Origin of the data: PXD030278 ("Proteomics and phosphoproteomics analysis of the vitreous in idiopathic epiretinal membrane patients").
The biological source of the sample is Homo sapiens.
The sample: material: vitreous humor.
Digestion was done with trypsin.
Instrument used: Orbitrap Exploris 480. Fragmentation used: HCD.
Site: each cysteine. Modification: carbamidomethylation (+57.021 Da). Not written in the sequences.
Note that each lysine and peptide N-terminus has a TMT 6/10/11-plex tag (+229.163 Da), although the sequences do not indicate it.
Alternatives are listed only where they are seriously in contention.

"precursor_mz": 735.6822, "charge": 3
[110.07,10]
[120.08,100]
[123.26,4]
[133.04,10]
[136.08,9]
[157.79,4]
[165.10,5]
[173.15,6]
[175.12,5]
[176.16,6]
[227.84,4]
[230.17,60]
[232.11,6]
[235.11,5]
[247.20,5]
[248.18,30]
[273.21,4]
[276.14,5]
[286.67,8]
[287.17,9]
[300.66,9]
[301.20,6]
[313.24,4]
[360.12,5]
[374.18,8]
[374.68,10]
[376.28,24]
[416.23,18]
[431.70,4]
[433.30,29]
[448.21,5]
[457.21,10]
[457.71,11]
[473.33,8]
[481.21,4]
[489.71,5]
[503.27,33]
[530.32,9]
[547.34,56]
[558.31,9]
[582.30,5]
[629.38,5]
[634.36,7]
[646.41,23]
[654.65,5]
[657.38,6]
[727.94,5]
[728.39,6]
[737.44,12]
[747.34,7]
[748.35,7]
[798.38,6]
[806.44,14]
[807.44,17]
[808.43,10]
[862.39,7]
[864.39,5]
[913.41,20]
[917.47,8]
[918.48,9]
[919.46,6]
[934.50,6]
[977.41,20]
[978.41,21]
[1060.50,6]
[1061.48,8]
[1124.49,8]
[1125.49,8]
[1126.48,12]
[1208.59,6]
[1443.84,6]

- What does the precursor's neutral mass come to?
  The calculation (m/z − 1.00728) × 3 returns 2204.025 Da.

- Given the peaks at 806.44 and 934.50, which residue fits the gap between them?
  The residue mass of glutamine (Q) is 128.06, which matches the gap of 128.06.

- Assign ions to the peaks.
  m/z 376.28: y1
m/z 433.30: y2
m/z 547.34: y3
m/z 646.41: y4
m/z 806.44: y5
m/z 934.50: y6
m/z 301.20: b1
m/z 416.23: b2
m/z 503.27: b3
m/z 977.41: b7
m/z 530.32: y3-NH3
m/z 629.38: y4-NH3
m/z 917.47: y6-NH3
m/z 582.30: b4-H2O
m/z 798.38: b6-CH4SO
m/z 913.41: b7-CH4SO
m/z 273.21: a1
m/z 276.14: internal-FQ
m/z 360.12: internal-PM[+15.9949]D
m/z 120.08: imm(F)
m/z 133.04: imm(C(cam))
m/z 230.17: tag ion
m/z 978.41: b7 iso1

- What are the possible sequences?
  - ADSPM[+15.9949]DDFFQCVNGK: 99%